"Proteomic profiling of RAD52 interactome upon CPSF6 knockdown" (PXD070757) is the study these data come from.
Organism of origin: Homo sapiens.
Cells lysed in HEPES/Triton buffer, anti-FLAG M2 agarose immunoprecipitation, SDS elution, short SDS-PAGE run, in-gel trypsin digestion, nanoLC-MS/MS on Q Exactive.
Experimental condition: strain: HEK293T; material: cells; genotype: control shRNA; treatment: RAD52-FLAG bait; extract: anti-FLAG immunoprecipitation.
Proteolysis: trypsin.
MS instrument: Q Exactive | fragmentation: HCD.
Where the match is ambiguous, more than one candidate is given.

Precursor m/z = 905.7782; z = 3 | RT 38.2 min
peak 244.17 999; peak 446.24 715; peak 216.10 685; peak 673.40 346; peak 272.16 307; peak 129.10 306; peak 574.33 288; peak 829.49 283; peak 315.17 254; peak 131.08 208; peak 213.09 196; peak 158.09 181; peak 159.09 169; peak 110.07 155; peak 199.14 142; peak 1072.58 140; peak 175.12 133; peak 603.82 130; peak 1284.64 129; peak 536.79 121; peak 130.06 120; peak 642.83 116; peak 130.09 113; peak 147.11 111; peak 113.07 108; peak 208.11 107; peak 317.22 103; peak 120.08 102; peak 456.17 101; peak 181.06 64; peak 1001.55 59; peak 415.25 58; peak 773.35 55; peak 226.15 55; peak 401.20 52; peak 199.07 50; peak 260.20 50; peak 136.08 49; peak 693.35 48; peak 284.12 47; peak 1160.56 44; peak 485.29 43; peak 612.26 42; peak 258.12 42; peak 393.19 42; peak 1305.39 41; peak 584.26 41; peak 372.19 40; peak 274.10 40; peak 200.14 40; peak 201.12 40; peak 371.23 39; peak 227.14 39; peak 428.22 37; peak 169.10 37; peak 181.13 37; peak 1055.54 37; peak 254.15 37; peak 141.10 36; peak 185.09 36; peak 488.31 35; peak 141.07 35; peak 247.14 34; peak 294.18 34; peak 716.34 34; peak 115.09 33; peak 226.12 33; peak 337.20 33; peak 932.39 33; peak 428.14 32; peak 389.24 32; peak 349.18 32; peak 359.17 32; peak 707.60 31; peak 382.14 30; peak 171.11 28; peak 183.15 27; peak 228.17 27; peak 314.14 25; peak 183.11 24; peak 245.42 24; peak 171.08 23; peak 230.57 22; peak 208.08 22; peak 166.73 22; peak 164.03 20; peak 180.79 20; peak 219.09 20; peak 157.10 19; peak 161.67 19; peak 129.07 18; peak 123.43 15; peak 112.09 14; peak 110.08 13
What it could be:
  (cam)-TLEDNSEKWAVTPDAGDGVVKPSSR (confidence 0.75)
Precursor neutral mass: 2714.313 Da
Explained peaks:
ion	m/z
immonium R-NH3	112.09
int AG	129.07
int GV-CO	129.10
a1	131.08
int GV	157.10
y1-NH3	158.09
immonium W	159.09
int AV	171.11
y1	175.12
int VT-H2O	183.11
int PS	185.09
int VV	199.14
int VT	201.12
int PD	213.09
int KP	226.15
int VK	228.17
a2	244.17
b2-H2O	254.15
int WA	258.12
b2	272.16
int PDA	284.12
int TPD	314.14
y6++	337.20
y3	349.18
b3	401.20
y8++	415.25
y4-H2O	428.22
y4	446.24
int PDAGD	456.17
int KWAV	485.29
y11++	536.79
y5	574.33
b5-H2O	612.26
y13++	642.83
y6	673.40
y14++	693.35
b12++	716.34
y8	829.49
y10	1001.55
y11-NH3	1055.54
y11	1072.58
y13	1284.64